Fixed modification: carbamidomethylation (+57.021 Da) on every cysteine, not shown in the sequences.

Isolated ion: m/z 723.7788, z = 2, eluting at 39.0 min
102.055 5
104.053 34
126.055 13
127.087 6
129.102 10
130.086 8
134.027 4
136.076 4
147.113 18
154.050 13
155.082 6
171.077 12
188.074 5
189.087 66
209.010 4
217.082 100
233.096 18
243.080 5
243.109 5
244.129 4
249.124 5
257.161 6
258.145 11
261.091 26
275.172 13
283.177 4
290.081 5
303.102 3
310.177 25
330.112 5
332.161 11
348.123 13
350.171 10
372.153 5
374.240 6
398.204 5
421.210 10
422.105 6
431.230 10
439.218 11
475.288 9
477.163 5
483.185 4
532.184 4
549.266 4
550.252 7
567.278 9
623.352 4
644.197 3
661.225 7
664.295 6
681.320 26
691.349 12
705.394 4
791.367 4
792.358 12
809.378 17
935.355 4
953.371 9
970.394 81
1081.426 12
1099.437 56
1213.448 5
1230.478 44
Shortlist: {"SEMECQ[Deamidated]NQEYK": 0.98}
PTMs: deamidation on Q6
Elemental formula: C57H87N15O25S2
Explained intensity: 75%
Bond coverage: 8 of 10
Protein: Keratin, type I cytoskeletal 13 (KRT13, P13646)
Position in protein: 379-389
Stretches of unproven order: S1-E2, C5-Q6
Fragment assignments: {"102.055": "immonium E", "104.053": "immonium M", "129.102": "y1-H2O", "130.086": "y1-NH3", "136.076": "immonium Y", "147.113": "y1", "189.087": "a2", "217.082": "b2", "233.096": "internal EM-CO", "243.080": "internal EM-H2O", "243.109": "internal NQ", "261.091": "internal EM", "290.081": "internal EC", "310.177": "y2", "330.112": "b3-H2O", "332.161": "y5-H2O²⁺", "348.123": "b3", "372.153": "internal Q[Deamidated]NQ", "421.210": "y3-H2O", "439.218": "y3", "477.163": "b4", "532.184": "internal CQ[Deamidated]NQ", "549.266": "y4-H2O", "550.252": "y4-NH3", "567.278": "y4", "664.295": "y5-NH3", "681.320": "y5", "792.358": "y6-H2O", "953.371": "y7-NH3", "970.394": "y7", "1081.426": "y8-H2O", "1099.437": "y8", "1213.448": "y9-NH3", "1230.478": "y9"}

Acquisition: Source species: Homo sapiens. Sample details: material: stimulated saliva; extract: LysC and trypsin digest; method: nano-LC C18 reversed phase, Q Exactive HF, top12 DDA HCD. Protease for the digest: trypsin. Fragmentation was carried out by HCD.